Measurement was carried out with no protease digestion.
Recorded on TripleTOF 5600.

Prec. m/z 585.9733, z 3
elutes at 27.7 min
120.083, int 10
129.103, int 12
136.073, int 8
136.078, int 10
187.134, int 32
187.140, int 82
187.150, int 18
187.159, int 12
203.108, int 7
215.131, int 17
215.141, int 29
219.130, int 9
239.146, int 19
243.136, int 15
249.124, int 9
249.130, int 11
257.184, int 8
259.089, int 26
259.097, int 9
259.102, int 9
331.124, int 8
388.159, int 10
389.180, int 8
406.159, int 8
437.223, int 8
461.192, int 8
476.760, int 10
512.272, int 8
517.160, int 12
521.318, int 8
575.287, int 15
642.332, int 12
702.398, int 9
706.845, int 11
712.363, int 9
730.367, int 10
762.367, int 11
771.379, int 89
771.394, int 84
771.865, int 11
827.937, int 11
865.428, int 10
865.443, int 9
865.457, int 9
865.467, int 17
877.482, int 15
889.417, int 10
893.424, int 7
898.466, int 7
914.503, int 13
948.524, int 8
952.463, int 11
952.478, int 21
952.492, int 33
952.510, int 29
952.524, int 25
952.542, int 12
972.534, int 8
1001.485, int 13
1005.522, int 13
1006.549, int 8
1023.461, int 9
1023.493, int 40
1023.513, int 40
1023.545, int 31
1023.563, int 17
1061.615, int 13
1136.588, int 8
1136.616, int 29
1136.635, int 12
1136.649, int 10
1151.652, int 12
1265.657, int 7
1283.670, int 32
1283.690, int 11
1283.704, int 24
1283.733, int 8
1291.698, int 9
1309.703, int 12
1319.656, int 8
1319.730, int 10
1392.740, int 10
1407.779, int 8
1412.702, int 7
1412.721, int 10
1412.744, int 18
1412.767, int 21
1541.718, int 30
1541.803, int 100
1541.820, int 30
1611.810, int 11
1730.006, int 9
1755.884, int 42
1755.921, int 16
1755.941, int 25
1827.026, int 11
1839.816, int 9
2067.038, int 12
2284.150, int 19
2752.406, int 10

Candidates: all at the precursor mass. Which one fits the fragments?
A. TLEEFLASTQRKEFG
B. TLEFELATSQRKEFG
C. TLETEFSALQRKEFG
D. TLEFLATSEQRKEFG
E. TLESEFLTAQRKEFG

Candidate A, TLEEFLASTQRKEFG. Totals of matched b and y ions: 14 for A, 12 for B, 8 for C, 8 for D and 6 for E.

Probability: 99%
Matched peaks: y7 at 865.457 | y8 +S at 952.478 | y8++ at 476.760 | y9 +A at 1023.513 | y9++ at 512.272 | y10 +L at 1136.616 | y11 +F at 1283.670 | y11++ at 642.332 | y12 +E at 1412.721 | y12++ at 706.845 | y13 +E at 1541.718 | y13++ at 771.379 | y14++ +L at 827.937 | b2 +TL at 215.141 | y9-H2O at 1005.522 | y11-H2O at 1265.657 | y13-H2O++ at 762.367 | a2 at 187.140 | prec at 1755.884 | int(EEF) at 406.159 | imm F at 120.083